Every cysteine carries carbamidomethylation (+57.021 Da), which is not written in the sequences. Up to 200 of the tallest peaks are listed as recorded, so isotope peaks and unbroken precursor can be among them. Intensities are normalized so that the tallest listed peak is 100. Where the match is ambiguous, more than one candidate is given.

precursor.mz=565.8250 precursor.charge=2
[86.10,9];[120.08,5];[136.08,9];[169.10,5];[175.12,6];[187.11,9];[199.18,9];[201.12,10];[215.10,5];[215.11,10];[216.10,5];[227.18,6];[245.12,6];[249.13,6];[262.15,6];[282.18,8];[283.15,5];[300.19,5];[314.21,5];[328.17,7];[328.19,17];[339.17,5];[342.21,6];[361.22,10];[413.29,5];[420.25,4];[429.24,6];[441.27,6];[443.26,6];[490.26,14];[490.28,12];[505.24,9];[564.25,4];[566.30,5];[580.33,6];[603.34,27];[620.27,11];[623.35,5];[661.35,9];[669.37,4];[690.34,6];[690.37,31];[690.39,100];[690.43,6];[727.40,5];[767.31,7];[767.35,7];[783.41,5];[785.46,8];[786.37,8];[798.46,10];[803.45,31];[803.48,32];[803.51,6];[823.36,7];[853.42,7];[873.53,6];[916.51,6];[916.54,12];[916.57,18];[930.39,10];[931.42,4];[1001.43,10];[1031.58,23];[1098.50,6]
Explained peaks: 175.12: y1; 199.18: int LL-CO; 201.12: int LS; 215.11: b2; 227.18: int LL; 245.12: y2-NH3; 262.15: y2; 300.19: a3; 328.19: b3; 361.22: y3; 429.24: int DLLS; 441.27: b4; 490.26: y4; 603.34: y5; 690.39: y6; 785.46: y7-H2O; 803.45: y7; 916.54: y8; 1031.58: y9
Top candidate: VDLLSLEVSR (99%)
Modifications: none
Molecular formula: C49H87N13O17
Error: +1.0 ppm
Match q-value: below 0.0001
From protein: BEN domain-containing protein 3 (BEND3, Q5T5X7)
Position in protein: 217-226
Measured neutral mass: 1129.635 Da
Residues whose order the peaks leave open: none

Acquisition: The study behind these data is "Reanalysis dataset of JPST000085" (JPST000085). Organism(s): Homo sapiens. The sample: strain: 585A1 induced pluripotent stem cell line; material: cells. Proteins were digested with trypsin. Which instrument? TripleTOF 5600.